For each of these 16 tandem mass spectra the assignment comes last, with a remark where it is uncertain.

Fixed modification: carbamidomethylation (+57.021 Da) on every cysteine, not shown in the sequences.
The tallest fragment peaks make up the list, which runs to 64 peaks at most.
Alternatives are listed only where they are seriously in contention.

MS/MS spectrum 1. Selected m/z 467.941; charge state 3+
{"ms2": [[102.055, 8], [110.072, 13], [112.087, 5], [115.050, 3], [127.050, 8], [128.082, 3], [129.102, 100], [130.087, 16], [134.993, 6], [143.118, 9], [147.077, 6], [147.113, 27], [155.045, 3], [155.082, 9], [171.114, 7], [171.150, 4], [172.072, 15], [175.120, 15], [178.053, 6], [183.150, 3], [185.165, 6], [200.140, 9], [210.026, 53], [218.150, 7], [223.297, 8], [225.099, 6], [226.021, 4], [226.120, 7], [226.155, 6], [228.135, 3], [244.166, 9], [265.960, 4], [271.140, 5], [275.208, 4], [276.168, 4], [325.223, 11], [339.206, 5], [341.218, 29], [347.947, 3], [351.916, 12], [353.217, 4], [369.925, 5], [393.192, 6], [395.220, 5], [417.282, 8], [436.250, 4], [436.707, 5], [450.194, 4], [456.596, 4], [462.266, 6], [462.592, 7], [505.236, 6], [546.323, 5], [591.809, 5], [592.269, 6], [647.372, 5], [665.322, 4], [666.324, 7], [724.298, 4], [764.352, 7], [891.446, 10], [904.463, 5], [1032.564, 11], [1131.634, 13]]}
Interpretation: unidentified

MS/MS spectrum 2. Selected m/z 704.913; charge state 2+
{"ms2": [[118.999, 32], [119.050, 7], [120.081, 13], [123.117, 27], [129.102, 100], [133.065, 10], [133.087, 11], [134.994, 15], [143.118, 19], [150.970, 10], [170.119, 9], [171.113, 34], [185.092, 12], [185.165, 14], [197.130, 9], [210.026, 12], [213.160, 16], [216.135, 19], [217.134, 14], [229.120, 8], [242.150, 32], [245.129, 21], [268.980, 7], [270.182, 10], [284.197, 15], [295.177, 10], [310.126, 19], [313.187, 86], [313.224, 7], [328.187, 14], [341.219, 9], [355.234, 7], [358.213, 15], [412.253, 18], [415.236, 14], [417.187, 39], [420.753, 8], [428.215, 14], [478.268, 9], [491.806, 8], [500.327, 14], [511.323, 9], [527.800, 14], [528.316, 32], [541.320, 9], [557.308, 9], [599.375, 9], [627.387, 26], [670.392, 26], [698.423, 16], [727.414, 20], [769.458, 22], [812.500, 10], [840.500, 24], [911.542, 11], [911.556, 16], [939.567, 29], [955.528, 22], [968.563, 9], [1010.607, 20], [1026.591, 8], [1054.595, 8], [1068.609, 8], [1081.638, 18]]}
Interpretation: unidentified

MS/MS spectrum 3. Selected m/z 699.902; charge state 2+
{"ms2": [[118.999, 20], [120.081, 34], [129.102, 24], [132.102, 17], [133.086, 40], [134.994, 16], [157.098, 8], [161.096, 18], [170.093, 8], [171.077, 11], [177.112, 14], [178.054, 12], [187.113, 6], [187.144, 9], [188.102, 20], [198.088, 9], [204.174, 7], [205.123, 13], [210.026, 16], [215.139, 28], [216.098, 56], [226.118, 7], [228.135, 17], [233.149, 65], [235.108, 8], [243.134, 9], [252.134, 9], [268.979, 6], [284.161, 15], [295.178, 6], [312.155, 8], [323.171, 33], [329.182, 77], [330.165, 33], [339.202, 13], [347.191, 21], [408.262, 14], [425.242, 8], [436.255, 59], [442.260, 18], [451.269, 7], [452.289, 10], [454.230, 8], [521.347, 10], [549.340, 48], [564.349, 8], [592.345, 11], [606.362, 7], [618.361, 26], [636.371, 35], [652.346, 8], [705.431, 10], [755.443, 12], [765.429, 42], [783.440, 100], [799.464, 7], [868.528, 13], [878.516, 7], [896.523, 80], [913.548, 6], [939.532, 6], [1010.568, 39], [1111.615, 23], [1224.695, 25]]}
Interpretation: GVPPGAILSFINTL - almost certain
Mods: none | Theoretical neutral mass: 1397.7919 Da | Cleavages seen: 7 of 13
Fragment matches: 120.081 [imm(F)], 129.102 [a2+], 132.102 [y1+], 157.098 [b2+], 215.139 [y2-H2O+], 226.118 [int. PGA], 233.149 [y2+], 252.134 [int. PPG], 323.171 [int. PPGA], 329.182 [y3-H2O+], 330.165 [y3-NH3+], 339.202 [int. PGAI], 347.191 [y3+], 436.255 [int. PPGAI], 452.289 [int. PGAIL], 549.340 [int. PPGAIL], 564.349 [a7+], 592.345 [b7+], 705.431 [b8+], 939.532 [b10+], 1224.695 [y12-H2O+]

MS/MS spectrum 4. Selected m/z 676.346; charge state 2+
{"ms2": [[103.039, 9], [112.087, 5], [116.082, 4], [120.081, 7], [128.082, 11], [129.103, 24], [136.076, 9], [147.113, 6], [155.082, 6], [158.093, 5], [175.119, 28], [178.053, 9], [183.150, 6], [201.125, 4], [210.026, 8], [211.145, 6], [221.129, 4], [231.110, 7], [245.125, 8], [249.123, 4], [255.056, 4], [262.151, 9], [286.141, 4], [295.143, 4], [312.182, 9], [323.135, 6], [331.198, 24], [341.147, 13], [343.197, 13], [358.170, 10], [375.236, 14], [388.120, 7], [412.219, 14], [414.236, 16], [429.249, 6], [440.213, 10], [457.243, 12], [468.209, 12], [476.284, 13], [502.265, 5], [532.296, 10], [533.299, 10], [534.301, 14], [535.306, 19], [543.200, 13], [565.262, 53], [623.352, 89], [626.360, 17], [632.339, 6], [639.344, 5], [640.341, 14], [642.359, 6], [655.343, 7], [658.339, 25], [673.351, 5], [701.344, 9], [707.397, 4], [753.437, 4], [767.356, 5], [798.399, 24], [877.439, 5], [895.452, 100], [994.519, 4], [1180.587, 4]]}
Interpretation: K(carb)ADVPPPSADPSK - more likely than not; or (carb)-KADVPPPSADPSK - less likely
Fragment matches (best match): 129.103 [y1-H2O+], 147.113 [y1+], 286.141 [int. ADV], 331.198 [y3+], 341.147 [b3-NH3+], 358.170 [b3+], 429.249 [a4+], 440.213 [b4-NH3+], 457.243 [b4+], 468.209 [int. PPSAD], 565.262 [int. PPPSAD], 701.344 [y7+], 798.399 [y8+], 877.439 [y9-H2O+], 895.452 [y9+], 994.519 [y10+], 1180.587 [y12+]

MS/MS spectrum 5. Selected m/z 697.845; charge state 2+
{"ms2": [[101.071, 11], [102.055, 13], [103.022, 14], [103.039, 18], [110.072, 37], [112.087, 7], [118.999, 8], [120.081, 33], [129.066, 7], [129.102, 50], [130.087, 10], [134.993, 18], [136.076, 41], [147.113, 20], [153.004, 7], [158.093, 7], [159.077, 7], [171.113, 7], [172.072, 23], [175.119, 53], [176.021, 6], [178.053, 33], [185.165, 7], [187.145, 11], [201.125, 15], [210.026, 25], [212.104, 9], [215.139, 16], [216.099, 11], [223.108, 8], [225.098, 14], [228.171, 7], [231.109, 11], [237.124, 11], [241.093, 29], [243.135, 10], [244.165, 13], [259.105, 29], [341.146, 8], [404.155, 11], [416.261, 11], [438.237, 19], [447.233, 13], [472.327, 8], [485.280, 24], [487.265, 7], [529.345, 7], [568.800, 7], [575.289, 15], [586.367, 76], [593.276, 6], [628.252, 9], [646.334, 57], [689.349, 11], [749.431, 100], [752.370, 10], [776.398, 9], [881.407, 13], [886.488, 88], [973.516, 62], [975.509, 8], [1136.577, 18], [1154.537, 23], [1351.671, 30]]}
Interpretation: (carb)-GASYSHYGIQIR - highly likely
Mods: carbamylation on the N-terminus | Theoretical neutral mass: 1393.6739 Da | Cleavages seen: 9 of 11
Fragment matches: 101.071 [imm(Q)], 110.072 [imm(H)], 112.087 [imm(R-NH3)], 136.076 [imm(Y)], 158.093 [y1-NH3+], 159.077 [int. AS], 171.113 [int. GI], 172.072 [b2+], 175.119 [y1+], 225.098 [int. SH], 231.109 [a3+], 241.093 [b3-H2O+], 259.105 [b3+], 404.155 [b4-H2O+], 416.261 [y3+], 487.265 [y8++], 529.345 [y4+], 568.800 [y9++], 586.367 [y5+], 628.252 [b6-H2O+], 749.431 [y6+], 886.488 [y7+], 973.516 [y8+], 1136.577 [y9+]

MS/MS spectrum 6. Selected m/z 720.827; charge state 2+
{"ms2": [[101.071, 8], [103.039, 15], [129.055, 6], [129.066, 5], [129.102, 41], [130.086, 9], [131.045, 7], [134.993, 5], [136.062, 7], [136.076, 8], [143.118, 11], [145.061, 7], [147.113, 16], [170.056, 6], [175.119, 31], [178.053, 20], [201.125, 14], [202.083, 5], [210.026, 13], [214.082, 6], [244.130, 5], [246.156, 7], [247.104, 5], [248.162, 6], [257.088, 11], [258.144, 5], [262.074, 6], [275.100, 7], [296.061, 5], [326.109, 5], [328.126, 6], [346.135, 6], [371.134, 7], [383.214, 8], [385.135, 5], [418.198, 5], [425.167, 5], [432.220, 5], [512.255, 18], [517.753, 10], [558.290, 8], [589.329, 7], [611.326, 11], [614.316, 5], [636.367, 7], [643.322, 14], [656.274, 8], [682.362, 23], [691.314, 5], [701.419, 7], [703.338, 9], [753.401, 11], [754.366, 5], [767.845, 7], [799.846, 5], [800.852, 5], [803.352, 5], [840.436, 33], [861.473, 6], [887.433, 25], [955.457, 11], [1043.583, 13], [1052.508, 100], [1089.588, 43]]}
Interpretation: (carb)-SGSNPDSAAVEHAR - highly likely
Mods: carbamylation on the N-terminus | Theoretical neutral mass: 1439.6389 Da | Cleavages seen: 12 of 13
Fragment matches: 131.045 [b1+], 145.061 [int. GS], 170.056 [b2-H2O+], 175.119 [y1+], 202.083 [int. SN], 246.156 [y2+], 247.104 [a3+], 257.088 [b3-H2O+], 275.100 [b3+], 371.134 [b4-H2O+], 383.214 [y3+], 512.255 [y4+], 517.753 [y10-H2O++], 611.326 [y5+], 682.362 [y6+], 753.401 [y7+], 840.436 [y8+], 955.457 [y9+], 1052.508 [y10+]

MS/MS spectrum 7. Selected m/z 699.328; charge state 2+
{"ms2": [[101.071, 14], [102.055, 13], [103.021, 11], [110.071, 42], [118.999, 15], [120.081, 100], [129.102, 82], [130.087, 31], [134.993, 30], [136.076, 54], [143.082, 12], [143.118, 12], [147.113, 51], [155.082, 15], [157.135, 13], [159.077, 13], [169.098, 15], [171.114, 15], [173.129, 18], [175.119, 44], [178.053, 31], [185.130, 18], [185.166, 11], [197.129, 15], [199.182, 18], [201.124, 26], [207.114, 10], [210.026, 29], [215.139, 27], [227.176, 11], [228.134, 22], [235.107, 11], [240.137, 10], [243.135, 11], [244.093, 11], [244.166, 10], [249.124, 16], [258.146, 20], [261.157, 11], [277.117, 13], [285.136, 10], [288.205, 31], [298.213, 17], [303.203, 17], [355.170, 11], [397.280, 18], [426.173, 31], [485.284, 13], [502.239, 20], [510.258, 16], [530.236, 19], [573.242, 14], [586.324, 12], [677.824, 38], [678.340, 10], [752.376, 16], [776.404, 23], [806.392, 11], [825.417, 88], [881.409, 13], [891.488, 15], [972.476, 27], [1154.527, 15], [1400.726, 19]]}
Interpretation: unknown

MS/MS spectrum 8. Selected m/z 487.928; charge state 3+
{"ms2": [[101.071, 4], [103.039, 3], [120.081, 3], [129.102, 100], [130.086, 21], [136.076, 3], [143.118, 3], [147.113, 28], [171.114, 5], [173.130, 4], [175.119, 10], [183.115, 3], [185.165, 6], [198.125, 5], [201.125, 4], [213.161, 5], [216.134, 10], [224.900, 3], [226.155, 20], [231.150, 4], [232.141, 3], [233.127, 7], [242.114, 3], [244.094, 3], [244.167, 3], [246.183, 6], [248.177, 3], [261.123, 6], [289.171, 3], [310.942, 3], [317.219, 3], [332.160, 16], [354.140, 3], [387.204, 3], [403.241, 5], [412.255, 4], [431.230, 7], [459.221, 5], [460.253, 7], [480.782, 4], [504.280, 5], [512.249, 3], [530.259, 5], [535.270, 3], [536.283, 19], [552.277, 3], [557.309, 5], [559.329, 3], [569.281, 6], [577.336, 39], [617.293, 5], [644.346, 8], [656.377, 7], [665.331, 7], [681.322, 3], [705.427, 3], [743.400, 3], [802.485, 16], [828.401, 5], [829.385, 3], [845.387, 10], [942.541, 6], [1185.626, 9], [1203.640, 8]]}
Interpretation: (carb)-SKQDASPKPYAVK - about even
Fragment matches: 101.071 [imm(Q)], 129.102 [y1-H2O+], 130.086 [y1-NH3+], 136.076 [imm(Y)], 147.113 [y1+], 242.114 [b2-NH3+], 246.183 [y2+], 289.171 [y5++], 317.219 [y3+], 332.160 [int. PYA], 387.204 [b3+], 431.230 [int. PYAV], 460.253 [int. KPYA], 480.782 [y9++], 557.309 [int. PKPYA], 577.336 [y5+], 656.377 [int. PKPYAV], 705.427 [y6+], 802.485 [y7+], 942.541 [y9-H2O+], 1185.626 [y11-H2O+], 1203.640 [y11+]

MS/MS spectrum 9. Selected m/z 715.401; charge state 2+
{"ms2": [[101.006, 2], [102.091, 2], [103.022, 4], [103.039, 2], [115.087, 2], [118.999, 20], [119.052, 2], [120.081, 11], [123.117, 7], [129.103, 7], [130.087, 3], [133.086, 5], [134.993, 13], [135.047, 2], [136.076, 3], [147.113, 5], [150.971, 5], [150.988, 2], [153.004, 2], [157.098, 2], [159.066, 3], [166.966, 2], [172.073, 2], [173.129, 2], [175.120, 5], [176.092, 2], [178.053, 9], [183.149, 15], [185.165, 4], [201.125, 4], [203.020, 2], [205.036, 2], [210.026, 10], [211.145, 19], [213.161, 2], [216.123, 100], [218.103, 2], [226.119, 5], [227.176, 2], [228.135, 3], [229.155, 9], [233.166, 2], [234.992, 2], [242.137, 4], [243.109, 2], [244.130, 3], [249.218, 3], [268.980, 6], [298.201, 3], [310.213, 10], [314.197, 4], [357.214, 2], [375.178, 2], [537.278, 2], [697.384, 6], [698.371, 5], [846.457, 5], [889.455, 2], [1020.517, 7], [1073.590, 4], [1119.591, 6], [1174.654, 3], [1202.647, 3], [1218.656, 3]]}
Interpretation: (carb)-SLLNLLNETLEK - about even
Fragment matches: 129.103 [y1-H2O+], 130.087 [y1-NH3+], 147.113 [y1+], 226.119 [b2-H2O+], 244.130 [b2+], 357.214 [b3+], 846.457 [y7+], 1073.590 [y9+]

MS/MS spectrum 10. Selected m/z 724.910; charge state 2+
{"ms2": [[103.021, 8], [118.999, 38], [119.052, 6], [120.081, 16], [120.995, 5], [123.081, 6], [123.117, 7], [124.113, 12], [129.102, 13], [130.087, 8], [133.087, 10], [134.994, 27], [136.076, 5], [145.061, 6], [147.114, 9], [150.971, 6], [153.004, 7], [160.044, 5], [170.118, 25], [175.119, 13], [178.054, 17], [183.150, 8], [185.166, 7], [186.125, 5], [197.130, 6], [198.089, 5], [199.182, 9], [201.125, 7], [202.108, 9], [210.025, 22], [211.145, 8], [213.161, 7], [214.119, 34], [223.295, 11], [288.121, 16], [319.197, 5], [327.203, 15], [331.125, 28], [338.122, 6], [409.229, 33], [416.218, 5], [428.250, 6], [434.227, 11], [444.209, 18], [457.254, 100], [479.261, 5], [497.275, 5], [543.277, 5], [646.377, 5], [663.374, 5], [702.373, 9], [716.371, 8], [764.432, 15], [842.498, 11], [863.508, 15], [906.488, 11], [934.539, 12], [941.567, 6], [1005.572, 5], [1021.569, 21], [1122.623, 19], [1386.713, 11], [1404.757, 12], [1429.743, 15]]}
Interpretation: (carb)-AVLTSAVTEVFLR - highly likely
Mods: carbamylation on the N-terminus | Theoretical neutral mass: 1447.8035 Da | Cleavages seen: 7 of 12
Fragment matches: 120.081 [imm(F)], 175.119 [y1+], 186.125 [a2+], 214.119 [b2+], 327.203 [b3+], 428.250 [b4+], 497.275 [b5-H2O+], 764.432 [y6+], 863.508 [y7+], 934.539 [y8+], 1021.569 [y9+], 1122.623 [y10+]

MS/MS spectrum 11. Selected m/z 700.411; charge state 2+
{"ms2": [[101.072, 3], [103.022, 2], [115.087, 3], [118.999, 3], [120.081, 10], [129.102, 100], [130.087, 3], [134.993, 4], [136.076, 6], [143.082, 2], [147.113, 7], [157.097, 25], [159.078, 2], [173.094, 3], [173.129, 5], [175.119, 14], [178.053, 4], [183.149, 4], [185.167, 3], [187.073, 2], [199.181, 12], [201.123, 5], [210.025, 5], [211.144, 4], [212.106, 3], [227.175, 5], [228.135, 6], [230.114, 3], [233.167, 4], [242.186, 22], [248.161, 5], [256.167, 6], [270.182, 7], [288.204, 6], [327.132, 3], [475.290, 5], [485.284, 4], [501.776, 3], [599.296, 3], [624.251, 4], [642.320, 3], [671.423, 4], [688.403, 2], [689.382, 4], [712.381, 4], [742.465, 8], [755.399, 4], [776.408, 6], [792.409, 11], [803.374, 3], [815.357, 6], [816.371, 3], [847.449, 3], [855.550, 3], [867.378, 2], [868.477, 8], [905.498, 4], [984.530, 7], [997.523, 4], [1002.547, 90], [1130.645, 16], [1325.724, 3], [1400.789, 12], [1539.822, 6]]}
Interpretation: (carb)-ILKPISTENLTK - highly likely
Mods: carbamylation on the N-terminus | Theoretical neutral mass: 1398.8082 Da | Cleavages seen: 8 of 11
Fragment matches: 129.102 [a1+], 130.087 [y1-NH3+], 147.113 [y1+], 157.097 [b1+], 173.129 [int. IS-CO], 183.149 [int. PI-CO], 201.123 [int. IS], 211.144 [int. PI], 228.135 [int. NL], 242.186 [a2+], 248.161 [y2+], 270.182 [b2+], 475.290 [y4+], 501.776 [y9++], 792.409 [y7+], 905.498 [y8+], 984.530 [y9-H2O+], 1002.547 [y9+], 1130.645 [y10+]

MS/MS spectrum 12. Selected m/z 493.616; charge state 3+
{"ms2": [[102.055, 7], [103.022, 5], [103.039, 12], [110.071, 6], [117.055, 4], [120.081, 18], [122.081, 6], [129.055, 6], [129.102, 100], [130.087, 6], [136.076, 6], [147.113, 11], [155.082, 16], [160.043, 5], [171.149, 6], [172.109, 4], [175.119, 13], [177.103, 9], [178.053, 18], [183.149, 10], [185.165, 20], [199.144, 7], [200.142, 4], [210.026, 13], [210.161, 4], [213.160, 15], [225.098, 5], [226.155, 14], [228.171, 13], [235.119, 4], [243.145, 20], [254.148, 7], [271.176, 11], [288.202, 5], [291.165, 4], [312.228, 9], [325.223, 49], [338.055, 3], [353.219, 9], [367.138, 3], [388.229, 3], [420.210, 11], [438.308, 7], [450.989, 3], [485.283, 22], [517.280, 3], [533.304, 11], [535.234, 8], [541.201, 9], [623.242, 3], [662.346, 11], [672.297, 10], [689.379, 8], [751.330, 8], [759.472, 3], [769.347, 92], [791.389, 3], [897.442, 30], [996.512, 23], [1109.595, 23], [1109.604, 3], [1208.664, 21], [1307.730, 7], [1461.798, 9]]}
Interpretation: (carb)-KVVIVKPHDEGSK - highly likely
Mods: carbamylation on the N-terminus | Theoretical neutral mass: 1477.8253 Da | Cleavages seen: 11 of 12
Fragment matches: 102.055 [imm(E)], 110.071 [imm(H)], 129.102 [y1-H2O+], 130.087 [y1-NH3+], 147.113 [y1+], 172.109 [b1+], 254.148 [b2-NH3+], 271.176 [b2+], 291.165 [y3+], 312.228 [int. VVI], 325.223 [int. VKP], 353.219 [b3-NH3+], 420.210 [y4+], 438.308 [int. IVKP], 535.234 [y5+], 623.242 [int. PHDEGS], 672.297 [y6+], 751.330 [y7-H2O+], 769.347 [y7+], 897.442 [y8+], 996.512 [y9+], 1109.595 [y10+], 1208.664 [y11+], 1307.730 [y12+]

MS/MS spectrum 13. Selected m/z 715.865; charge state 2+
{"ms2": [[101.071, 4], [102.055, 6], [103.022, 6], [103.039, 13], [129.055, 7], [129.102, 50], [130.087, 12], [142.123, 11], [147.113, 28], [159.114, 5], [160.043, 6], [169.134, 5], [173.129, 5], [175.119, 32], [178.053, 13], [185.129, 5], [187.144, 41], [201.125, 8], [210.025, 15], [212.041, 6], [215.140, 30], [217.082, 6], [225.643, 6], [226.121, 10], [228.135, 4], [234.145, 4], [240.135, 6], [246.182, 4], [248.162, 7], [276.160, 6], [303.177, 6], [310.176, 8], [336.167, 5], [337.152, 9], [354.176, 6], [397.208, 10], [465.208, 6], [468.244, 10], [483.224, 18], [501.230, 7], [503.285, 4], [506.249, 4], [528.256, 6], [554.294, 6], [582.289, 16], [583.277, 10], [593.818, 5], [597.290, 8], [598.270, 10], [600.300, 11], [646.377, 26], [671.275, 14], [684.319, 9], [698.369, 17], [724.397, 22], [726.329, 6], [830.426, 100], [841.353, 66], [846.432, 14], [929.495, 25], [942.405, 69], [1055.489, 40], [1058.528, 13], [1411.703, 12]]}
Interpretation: ENKEVPVQEETK via the M+1 peak - almost certain
Mods: none | Theoretical neutral mass: 1428.7096 Da | Cleavages seen: 7 of 11
Fragment matches: 101.071 [imm(Q)], 102.055 [a1+], 129.102 [y1-H2O+], 130.087 [y1-NH3+], 147.113 [y1+], 248.162 [y2+], 354.176 [b3-H2O+], 483.224 [b4-H2O+], 501.230 [b4+], 506.249 [y4+], 582.289 [b5-H2O+], 583.277 [b5-NH3+], 593.818 [y10++], 600.300 [b5+], 684.319 [int. PVQEET], 830.426 [y7+], 929.495 [y8+], 1058.528 [y9+]

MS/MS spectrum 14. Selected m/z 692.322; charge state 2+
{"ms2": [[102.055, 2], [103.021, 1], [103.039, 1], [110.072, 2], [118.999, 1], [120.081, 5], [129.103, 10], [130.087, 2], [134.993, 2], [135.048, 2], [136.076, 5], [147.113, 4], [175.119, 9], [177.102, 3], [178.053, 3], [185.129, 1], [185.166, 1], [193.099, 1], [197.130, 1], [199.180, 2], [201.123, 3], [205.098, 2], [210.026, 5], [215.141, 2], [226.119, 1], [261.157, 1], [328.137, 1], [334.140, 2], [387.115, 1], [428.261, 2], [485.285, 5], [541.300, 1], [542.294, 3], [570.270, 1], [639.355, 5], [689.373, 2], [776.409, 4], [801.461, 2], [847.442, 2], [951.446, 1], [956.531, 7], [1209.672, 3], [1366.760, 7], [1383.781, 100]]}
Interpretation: GFEVHW(kyn)AEYNK - less likely
Fragment matches: 102.055 [imm(E)], 110.072 [imm(H)], 120.081 [imm(F)], 129.103 [y1-H2O+], 130.087 [y1-NH3+], 136.076 [imm(Y)], 147.113 [y1+], 177.102 [a2+], 205.098 [b2+], 261.157 [y2+], 334.140 [b3+], 570.270 [b5+], 951.446 [y7+]

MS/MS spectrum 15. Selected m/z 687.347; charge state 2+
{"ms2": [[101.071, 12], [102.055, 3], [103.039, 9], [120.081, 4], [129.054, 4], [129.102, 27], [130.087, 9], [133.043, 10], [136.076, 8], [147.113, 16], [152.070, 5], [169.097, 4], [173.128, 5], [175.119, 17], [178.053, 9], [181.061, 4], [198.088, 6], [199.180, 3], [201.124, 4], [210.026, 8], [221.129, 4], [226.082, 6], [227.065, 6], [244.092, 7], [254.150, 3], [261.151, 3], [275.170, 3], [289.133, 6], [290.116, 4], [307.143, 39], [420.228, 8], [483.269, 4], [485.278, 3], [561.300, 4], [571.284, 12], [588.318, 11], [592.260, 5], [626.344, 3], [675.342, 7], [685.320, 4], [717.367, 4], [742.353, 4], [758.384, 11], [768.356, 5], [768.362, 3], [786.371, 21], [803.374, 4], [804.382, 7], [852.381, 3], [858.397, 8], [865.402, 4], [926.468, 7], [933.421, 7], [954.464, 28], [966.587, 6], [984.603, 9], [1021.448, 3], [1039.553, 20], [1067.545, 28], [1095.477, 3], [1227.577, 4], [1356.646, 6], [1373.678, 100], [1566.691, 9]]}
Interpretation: none found

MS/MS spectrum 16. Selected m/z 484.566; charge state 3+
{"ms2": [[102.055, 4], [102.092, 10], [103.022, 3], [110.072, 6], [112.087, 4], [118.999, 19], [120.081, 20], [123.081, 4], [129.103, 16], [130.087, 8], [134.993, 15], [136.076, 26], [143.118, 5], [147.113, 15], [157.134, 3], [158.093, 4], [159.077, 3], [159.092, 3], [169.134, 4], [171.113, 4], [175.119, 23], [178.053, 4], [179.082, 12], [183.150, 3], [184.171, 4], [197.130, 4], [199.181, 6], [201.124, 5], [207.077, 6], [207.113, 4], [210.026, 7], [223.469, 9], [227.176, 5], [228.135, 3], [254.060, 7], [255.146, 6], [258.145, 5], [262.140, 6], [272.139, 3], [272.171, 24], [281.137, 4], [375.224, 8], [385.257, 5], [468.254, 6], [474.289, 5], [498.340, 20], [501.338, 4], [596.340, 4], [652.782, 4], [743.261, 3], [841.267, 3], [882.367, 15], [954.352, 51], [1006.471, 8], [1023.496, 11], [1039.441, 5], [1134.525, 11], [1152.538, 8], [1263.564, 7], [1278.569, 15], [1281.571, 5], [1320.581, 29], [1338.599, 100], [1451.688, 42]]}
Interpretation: LGEEQFPDLIPR with a calcium ion in place of two protons (+37.947 Da) (unlocalised) - highly likely
Fragment matches: 102.055 [imm(E)], 112.087 [imm(R-NH3)], 120.081 [imm(F)], 143.118 [a2+], 158.093 [y1-NH3+], 171.113 [b2+], 175.119 [y1+], 199.181 [int. LI-CO], 227.176 [int. LI], 255.146 [y2-NH3+], 272.171 [y2+], 385.257 [y3+], 498.340 [y4+], 954.352 [b8+], 1006.471 [y8-NH3+], 1023.496 [y8+], 1134.525 [y9-H2O+], 1152.538 [y9+], 1263.564 [y10-H2O+], 1281.571 [y10+], 1320.581 [y11-H2O+], 1338.599 [y11+], 1451.688 [prec+]

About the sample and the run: Species listed for the study: Chlamydomonas reinhardtii and Saccharomyces cerevisiae. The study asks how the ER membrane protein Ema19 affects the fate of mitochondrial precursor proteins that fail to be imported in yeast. Proteolytic enzyme: trypsin. Data were collected on Q Exactive HF. Peaks come from MaxQuant's processed lists, in which most multiply charged fragments are given as 1+.